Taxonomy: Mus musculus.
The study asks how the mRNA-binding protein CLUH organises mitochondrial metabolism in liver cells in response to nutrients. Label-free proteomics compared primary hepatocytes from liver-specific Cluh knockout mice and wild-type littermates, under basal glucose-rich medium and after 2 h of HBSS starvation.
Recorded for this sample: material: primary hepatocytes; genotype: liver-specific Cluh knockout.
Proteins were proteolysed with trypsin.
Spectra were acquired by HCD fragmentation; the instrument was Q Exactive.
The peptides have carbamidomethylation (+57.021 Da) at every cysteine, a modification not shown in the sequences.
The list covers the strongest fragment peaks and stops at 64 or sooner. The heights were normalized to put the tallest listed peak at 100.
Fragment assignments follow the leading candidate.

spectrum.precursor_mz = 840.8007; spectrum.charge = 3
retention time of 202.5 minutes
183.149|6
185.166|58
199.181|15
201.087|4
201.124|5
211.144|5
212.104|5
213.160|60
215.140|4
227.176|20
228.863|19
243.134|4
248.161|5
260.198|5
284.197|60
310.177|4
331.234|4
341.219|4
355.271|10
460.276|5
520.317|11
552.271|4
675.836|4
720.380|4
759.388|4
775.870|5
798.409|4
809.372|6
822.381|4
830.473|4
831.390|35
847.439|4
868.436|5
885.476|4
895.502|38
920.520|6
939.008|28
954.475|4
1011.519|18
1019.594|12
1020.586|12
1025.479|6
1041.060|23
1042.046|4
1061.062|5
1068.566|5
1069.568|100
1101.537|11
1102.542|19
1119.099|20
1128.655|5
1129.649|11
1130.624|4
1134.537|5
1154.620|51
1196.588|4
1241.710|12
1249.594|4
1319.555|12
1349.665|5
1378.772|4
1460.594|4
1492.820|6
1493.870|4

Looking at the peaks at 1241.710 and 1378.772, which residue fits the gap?
The residue mass of histidine (H) is 137.059, which matches the gap of 137.062.

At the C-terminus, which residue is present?
It is lysine (K).

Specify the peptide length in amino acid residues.
It contains 25 residues.

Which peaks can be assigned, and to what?
185.166 a2; 199.181 internal LL-CO; 201.087 internal EA; 201.124 internal TV; 213.160 b2; 215.140 internal EL-CO; 227.176 internal LL; 243.134 internal EL; 260.198 y2; 284.197 b3; 331.234 y3; 341.219 internal LLN; 460.276 y4; 895.502 y17²⁺; 939.008 b19²⁺; 1041.060 y20²⁺; 1061.062 y21-NH3²⁺; 1069.568 y21²⁺; 1119.099 y22²⁺; 1154.620 y23²⁺; 1241.710 y12; 1378.772 y13; 1492.820 y14

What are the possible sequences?
LVAVGGFSPTVNHGELLNAAIEALK
Posterior probability: 99%

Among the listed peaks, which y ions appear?
y2, y3, y4, y12, y13, y14, y17, y20, y21, y22 and y23.